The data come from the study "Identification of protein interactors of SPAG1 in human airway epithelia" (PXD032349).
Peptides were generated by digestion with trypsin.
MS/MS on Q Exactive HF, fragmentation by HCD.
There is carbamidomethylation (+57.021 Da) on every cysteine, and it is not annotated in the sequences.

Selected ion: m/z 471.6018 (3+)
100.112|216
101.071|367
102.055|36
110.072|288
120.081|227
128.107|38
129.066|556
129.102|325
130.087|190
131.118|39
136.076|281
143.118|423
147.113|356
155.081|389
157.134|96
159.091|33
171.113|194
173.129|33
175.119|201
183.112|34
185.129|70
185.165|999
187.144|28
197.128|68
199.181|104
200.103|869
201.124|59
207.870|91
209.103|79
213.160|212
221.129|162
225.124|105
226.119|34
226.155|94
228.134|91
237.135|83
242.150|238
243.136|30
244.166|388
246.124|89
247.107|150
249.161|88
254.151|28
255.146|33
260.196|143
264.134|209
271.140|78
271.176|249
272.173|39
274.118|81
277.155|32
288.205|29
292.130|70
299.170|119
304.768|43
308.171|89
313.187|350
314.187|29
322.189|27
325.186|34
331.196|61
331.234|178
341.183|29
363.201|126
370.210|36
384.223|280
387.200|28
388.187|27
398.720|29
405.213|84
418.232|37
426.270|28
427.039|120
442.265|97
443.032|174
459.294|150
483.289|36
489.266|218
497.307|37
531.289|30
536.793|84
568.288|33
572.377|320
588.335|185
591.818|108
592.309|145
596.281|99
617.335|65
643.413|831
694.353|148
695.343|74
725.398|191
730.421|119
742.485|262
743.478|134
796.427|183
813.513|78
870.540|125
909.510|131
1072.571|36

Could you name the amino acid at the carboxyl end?
Lysine, symbol K.

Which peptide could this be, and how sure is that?
VIQYLAHVASSPK
Certainty: 0.99

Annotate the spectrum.
Imm-Q: 101.071
Imm-H: 110.072
y(1)-H2O: 129.102
y(1)-NH3: 130.087
Imm-Y: 136.076
y(1): 147.113
a(2): 185.165
b(2): 213.160
y(2)-H2O: 226.155
y(2): 244.166
internal AHV: 308.171
y(3)-H2O: 313.187
internal LAH: 322.189
y(3): 331.196
y(7)(2+): 363.201
y(8)(2+): 398.720
internal IQY: 405.213
y(4): 418.232
y(5): 489.266
y(10)(2+): 536.793
y(6): 588.335
y(11)-H2O(2+): 591.818
y(11)-NH3(2+): 592.309
y(7): 725.398
y(8): 796.427
y(9): 909.510
y(10): 1072.571